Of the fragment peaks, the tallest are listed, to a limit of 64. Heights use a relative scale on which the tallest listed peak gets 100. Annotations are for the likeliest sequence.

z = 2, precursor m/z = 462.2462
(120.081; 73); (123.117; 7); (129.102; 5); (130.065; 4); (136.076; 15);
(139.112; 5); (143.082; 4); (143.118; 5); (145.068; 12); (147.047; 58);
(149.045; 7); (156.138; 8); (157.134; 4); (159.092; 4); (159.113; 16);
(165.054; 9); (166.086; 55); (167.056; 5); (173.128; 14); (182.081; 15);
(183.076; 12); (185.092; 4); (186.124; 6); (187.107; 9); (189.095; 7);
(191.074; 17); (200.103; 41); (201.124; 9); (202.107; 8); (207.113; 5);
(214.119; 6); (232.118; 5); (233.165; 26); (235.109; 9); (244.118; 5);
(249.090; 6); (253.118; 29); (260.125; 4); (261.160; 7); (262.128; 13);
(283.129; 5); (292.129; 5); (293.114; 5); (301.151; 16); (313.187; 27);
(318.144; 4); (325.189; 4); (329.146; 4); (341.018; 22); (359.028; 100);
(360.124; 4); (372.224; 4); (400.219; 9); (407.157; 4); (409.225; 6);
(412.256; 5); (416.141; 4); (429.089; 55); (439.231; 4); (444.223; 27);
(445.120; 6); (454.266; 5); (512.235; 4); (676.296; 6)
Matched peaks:
120.08 imm. F
166.09 y1
200.10 b2
253.12 y2
313.19 b3
183.08 b2-NH3
235.11 y2-H2O
412.26 b4
512.24 y5
260.13 int TGT
Candidates, best first:
#1 AQLVTGTSF, 99%
Modifications: none | Chemical formula: C41H66N10O14 | Calculated mass: 922.4760 Da | Bond coverage: 5 of 8 | Source protein: Disintegrin and metalloproteinase domain-containing protein 15 (ADAM15, Q13444) | Location: 301-309 | Protein's organism: Homo sapiens | Neutral mass: 922.478 Da

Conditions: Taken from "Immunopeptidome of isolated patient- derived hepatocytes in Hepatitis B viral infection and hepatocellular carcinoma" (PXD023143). Species of origin: Homo sapiens. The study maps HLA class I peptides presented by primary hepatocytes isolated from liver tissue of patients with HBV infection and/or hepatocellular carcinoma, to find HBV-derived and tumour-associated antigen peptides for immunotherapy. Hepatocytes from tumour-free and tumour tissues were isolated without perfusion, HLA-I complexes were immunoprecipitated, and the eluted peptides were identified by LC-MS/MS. Recorded for this sample: extract: HLA-I bound peptides (immunoprecipitation). Protease treatment was omitted before the peptides were measured. Instrument: Orbitrap Fusion Lumos (fragmentation by HCD).